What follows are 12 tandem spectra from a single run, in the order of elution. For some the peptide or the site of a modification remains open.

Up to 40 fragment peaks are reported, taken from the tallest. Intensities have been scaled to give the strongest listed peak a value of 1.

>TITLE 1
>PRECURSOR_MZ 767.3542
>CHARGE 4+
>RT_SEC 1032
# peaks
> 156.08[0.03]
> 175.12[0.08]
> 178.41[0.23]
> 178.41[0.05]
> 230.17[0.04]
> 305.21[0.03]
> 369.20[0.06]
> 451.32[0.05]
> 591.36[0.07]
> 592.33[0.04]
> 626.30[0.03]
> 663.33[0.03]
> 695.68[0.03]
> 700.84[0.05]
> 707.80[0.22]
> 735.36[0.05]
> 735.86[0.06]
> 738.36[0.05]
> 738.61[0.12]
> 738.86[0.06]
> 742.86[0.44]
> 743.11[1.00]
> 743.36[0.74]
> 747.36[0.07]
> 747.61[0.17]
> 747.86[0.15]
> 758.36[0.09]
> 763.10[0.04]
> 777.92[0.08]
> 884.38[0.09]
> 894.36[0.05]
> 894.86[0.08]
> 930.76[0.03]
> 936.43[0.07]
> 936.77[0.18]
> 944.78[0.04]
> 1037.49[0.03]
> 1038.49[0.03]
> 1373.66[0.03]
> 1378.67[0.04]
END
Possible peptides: {"[TMTpro]-LK[TMTpro]FS[Phospho]DEEDGRDSDEEGAEGHR": "80%"}
Fragment annotation: 175.12 = y1, 305.21 = intact tag, 369.20 = y3, 591.36 = b5-H3PO4++, 626.30 = y6, 707.80 = y13++, 742.86 = precursor-H3PO4++++, 743.11 = precursor-H3PO4++++ 13C, 743.36 = precursor-H3PO4++++ 13C2, 763.10 = precursor-NH3++++, 777.92 = b8-H3PO4++, 884.38 = y8, 894.36 = y16++, 894.86 = y16++ 13C

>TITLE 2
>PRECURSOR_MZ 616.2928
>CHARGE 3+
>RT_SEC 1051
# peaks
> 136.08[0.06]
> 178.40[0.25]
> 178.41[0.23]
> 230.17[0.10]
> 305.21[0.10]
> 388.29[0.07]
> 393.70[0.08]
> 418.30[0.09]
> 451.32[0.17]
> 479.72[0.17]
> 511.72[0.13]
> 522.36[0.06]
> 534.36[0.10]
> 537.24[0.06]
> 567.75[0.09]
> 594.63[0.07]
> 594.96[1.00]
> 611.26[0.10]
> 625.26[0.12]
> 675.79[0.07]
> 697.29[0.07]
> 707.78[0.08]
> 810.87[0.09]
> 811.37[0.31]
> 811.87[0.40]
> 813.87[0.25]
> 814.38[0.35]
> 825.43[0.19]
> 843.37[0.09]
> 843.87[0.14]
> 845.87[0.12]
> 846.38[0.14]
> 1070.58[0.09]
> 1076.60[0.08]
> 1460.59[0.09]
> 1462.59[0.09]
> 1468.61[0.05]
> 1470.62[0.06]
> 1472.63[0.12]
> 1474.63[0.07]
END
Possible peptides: {"[TMTpro]-IYEDGDDDM[Oxidation]K[TMTpro] with a sodium ion in place of a proton (+21.982 Da); the site is not settled": "40%"}
Fragment annotation: 136.08 = imm. Y, 305.21 = intact tag, 418.30 = b1, 451.32 = y1, 479.72 = y6-CH4SO++, 511.72 = y6++, 534.36 = y2-CH4SO, 594.96 = precursor-CH4SO+++, 825.43 = b4

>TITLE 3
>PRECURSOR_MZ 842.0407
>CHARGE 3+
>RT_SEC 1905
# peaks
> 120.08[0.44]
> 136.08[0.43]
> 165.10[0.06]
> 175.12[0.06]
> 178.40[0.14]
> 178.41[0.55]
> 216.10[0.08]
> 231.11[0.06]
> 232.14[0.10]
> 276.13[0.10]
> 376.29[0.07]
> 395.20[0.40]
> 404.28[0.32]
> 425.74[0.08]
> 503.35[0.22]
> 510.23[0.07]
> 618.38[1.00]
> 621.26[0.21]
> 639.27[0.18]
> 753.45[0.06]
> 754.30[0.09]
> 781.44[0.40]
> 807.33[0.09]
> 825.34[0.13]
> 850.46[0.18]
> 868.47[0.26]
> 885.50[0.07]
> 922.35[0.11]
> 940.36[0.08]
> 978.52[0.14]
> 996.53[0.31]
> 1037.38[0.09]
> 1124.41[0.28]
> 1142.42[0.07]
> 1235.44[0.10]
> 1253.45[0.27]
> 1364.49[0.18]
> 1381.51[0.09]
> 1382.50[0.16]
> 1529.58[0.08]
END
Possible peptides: none found

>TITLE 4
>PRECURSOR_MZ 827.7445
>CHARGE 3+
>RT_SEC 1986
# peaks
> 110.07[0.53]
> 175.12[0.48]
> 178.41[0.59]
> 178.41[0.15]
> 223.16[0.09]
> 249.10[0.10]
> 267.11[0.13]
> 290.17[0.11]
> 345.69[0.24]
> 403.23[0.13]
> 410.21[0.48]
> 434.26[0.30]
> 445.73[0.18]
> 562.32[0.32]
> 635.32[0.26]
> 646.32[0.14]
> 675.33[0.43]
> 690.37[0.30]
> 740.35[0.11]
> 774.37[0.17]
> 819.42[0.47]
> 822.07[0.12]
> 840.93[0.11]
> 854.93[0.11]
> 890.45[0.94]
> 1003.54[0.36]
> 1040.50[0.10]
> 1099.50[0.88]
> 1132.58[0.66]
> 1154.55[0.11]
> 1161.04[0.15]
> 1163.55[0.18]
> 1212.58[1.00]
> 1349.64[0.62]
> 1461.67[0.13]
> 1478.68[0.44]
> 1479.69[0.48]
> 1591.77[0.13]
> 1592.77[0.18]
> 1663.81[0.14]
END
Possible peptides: {"[TMTpro]-EQQEAIEHID[Dehydrated]EVQNEIDR": "60%", "[TMTpro]-EQQEAIEHIDE[Dehydrated]VQNEIDR": "30%"}
Fragment annotation for the leading candidate: 110.07 = imm. H, 175.12 = y1, 249.10 = EH-H2O internal, 267.11 = EH internal, 403.23 = y3, 434.26 = b1, 562.32 = b2, 635.32 = b8++, 646.32 = y5, 675.33 = y11++, 690.37 = b3, 774.37 = y6, 819.42 = b4, 822.07 = precursor-NH3+++, 890.45 = b5, 1003.54 = b6, 1099.50 = y9, 1132.58 = b7, 1212.58 = y10, 1349.64 = y11, 1461.67 = y12-NH3, 1478.68 = y12, 1479.69 = y12 13C, 1591.77 = y13, 1592.77 = y13 13C

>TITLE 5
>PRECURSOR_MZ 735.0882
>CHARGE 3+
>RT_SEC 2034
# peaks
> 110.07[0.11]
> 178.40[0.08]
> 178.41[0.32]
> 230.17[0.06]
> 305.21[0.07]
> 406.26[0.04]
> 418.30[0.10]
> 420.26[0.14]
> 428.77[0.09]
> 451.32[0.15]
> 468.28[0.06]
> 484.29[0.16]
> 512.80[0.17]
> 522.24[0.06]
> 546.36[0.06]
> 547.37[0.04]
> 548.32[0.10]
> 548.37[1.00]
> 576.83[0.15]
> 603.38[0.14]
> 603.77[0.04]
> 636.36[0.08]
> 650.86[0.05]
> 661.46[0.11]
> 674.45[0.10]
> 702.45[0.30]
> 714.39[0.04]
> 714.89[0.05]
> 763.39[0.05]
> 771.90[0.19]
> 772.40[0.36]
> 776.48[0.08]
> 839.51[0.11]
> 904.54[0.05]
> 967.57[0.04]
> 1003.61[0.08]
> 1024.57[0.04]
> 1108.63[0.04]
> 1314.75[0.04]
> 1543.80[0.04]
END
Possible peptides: {"[TMTpro]-LQGVHQGAGFQDIPK[TMTpro]": "99%"}
Modified residues: a TMTpro tag on the N-terminus and a TMTpro tag on K15
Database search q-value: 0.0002
Species: Homo sapiens
Cleavage: one end was not made by the enzyme
Order taken from the database: none
Fragment annotation: 110.07 = imm. H, 305.21 = intact tag, 418.30 = b1, 420.26 = b5++, 451.32 = y1, 484.29 = b6++, 512.80 = b7++, 546.36 = b2, 548.32 = b8++, 548.37 = y2, 576.83 = b9++, 603.38 = b3, 661.46 = y3, 674.45 = a4, 702.45 = b4, 714.39 = b11++, 714.89 = b11++ 13C, 763.39 = b12-NH3++, 771.90 = b12++, 776.48 = y4, 839.51 = b5, 904.54 = y5, 967.57 = b6, 1108.63 = y7

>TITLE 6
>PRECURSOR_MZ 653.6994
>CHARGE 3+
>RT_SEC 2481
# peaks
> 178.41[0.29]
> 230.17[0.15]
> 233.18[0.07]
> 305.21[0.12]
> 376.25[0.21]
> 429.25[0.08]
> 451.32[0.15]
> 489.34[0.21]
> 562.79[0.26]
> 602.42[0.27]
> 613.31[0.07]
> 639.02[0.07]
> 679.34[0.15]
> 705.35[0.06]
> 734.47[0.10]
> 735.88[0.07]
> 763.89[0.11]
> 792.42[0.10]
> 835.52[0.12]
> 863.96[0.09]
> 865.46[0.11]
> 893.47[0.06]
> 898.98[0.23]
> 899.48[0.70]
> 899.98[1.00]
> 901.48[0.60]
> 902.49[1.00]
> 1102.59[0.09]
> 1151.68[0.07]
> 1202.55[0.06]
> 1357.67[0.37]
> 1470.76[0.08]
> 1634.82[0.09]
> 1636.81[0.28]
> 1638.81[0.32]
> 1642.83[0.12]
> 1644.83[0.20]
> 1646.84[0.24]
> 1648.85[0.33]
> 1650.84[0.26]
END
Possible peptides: {"[TMTpro]-AILPC[Carbamidomethyl]QDTPSVK[TMTpro] + a sodium ion in place of a proton (+21.982 Da) (site open)": "90%"}
Species: Homo sapiens
Fragment annotation: 305.21 = intact tag, 376.25 = b1, 451.32 = y1, 489.34 = b2, 602.42 = b3, 679.34 = y9++, 734.47 = y4, 735.88 = y10++, 792.42 = y11++, 835.52 = y5, 1357.67 = y9, 1470.76 = y10

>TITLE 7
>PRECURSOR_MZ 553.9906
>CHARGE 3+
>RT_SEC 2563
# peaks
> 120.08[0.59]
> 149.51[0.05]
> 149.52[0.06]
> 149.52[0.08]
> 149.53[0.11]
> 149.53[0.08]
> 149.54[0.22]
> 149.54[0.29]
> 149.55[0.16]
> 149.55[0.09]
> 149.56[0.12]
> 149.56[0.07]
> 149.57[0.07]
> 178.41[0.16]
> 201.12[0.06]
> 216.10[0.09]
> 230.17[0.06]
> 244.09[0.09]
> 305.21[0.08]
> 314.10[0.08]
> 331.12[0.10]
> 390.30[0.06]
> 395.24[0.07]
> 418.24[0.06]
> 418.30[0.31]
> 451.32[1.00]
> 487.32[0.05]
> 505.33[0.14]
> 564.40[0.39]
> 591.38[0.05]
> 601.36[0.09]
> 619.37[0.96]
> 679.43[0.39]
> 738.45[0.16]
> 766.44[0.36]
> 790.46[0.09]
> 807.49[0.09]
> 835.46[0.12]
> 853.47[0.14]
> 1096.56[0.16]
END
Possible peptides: {"[TMTpro]-ISNFSQDIK[TMTpro]": "99%"}
Modified residues: a TMTpro tag on the N-terminus and a TMTpro tag on K9
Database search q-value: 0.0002
Species: Homo sapiens
Cleavage: one end was not made by the enzyme
Order taken from the database: none
Fragment annotation: 120.08 = imm. F, 216.10 = SQ internal, 244.09 = QD internal, 305.21 = intact tag, 331.12 = SQD internal, 390.30 = a1, 395.24 = y4-H2O++, 418.30 = b1, 451.32 = y1, 487.32 = b2-H2O, 505.33 = b2, 564.40 = y2, 591.38 = a3, 601.36 = b3-H2O, 619.37 = b3, 679.43 = y3, 738.45 = a4, 766.44 = b4, 790.46 = y4-NH3, 807.49 = y4, 835.46 = b5-H2O, 853.47 = b5, 1096.56 = b7

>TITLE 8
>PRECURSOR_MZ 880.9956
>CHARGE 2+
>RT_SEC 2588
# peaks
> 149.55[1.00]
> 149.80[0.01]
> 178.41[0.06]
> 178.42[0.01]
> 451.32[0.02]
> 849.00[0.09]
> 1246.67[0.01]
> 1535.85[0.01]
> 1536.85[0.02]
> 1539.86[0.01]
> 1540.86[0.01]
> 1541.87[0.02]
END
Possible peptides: {"[TMTpro]-GLQGGM[Oxidation]AFLDK[TMTpro]": "55%"}
Fragment annotation: 451.32 = y1, 849.00 = precursor-CH4SO++, 1246.67 = b10-CH4SO

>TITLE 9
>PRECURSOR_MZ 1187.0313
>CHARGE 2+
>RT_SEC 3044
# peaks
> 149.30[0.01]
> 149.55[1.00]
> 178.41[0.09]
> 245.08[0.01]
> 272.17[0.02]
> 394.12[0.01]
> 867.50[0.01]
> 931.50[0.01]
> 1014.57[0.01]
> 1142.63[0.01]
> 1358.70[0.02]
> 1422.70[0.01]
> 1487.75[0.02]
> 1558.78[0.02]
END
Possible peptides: {"DEYDDLAESEQFGVVM[Oxidation]GTVPR": "60%"}
Fragment annotation: 245.08 = b2, 272.17 = y2, 867.50 = y9-CH4SO, 931.50 = y9, 1014.57 = y10-CH4SO, 1142.63 = y11-CH4SO, 1358.70 = y13-CH4SO, 1422.70 = y13, 1487.75 = y14-CH4SO, 1558.78 = y15-CH4SO

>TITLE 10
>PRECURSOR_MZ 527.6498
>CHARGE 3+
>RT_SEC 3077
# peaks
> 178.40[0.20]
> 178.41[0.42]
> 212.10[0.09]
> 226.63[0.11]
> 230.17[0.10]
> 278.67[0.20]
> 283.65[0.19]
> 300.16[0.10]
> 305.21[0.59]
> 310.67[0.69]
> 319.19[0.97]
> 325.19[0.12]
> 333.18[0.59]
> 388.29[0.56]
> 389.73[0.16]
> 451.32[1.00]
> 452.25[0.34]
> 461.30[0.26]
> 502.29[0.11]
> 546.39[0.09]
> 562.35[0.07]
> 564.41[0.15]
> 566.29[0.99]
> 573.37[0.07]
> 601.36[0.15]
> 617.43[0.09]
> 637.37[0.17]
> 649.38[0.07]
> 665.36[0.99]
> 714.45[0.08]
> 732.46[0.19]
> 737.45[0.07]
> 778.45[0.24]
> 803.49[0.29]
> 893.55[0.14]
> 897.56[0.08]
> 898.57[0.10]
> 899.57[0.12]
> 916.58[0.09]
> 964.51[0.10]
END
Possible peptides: no confident match

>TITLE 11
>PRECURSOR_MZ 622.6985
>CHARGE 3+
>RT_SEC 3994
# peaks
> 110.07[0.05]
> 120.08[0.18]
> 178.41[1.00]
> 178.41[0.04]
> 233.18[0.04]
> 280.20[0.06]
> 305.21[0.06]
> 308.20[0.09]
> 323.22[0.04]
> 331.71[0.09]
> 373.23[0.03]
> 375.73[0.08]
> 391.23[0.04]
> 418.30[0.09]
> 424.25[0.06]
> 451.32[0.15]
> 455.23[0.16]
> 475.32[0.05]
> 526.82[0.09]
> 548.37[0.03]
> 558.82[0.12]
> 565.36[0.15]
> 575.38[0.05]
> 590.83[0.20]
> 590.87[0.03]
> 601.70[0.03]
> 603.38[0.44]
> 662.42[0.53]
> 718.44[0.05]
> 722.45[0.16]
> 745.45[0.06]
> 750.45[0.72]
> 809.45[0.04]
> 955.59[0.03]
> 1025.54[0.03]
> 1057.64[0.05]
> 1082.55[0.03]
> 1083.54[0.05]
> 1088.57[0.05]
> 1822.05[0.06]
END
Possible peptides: {"[TMTpro]-LGQFPPLM[Oxidation]PNK[TMTpro]": "99%"}
Modified residues: a TMTpro tag on the N-terminus, oxidation on M8 and a TMTpro tag on K11
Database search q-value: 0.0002
Species: Homo sapiens
Cleavage: one end was not made by the enzyme
Order taken from the database: P5-L7
Fragment annotation: 120.08 = imm. F, 305.21 = intact tag, 308.20 = PPL internal, 331.71 = y3++, 418.30 = b1, 451.32 = y1, 455.23 = PPLM[Oxidation] internal, 475.32 = b2, 526.82 = y7-CH4SO++, 558.82 = y7++, 565.36 = y2, 575.38 = a3, 603.38 = b3, 662.42 = y3, 722.45 = a4, 745.45 = y4-CH4SO, 750.45 = b4, 809.45 = y4, 955.59 = y6-CH4SO, 1057.64 = b7

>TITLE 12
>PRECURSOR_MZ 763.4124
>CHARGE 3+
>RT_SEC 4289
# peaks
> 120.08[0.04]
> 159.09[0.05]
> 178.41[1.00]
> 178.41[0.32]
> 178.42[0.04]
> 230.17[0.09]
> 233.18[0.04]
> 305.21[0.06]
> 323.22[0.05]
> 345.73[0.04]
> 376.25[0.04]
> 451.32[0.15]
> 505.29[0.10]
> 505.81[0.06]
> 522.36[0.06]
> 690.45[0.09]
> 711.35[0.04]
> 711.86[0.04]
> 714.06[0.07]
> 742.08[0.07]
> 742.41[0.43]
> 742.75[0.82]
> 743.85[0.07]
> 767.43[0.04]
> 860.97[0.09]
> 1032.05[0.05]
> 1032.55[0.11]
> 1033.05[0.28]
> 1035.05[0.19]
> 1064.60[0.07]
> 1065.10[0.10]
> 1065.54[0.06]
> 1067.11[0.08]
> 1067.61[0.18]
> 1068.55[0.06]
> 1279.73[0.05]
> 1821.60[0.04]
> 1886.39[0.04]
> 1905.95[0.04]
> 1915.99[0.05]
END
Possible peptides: {"[TMTpro]-AEPM[Oxidation]QWASLELPAAK[TMTpro] with a sodium ion in place of a proton (+21.982 Da); the site is not settled": "35%"}
Fragment annotation: 159.09 = imm. W, 305.21 = intact tag, 345.73 = y4++, 376.25 = b1, 451.32 = y1, 505.29 = b2, 522.36 = y2, 690.45 = y4, 742.08 = precursor-CH4SO+++

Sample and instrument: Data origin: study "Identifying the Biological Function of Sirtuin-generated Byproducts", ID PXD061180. Sampled organism(s): Homo sapiens. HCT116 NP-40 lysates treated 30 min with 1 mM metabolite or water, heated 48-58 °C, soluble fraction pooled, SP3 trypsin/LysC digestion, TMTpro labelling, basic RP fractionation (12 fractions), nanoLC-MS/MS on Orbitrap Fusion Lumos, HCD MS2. Conditions of this sample: strain: HCT116; material: cell lysate; extract: soluble fraction after 48-58 °C heat gradient; multiplexed treatments: water control, O-acetyl-ADP-ribose, ADP-ribose, nicotinamide, NAD, AMP (1 mM each). Cleaved with trypsin. Acquisition details: instrument Orbitrap Fusion Lumos, fragmentation HCD.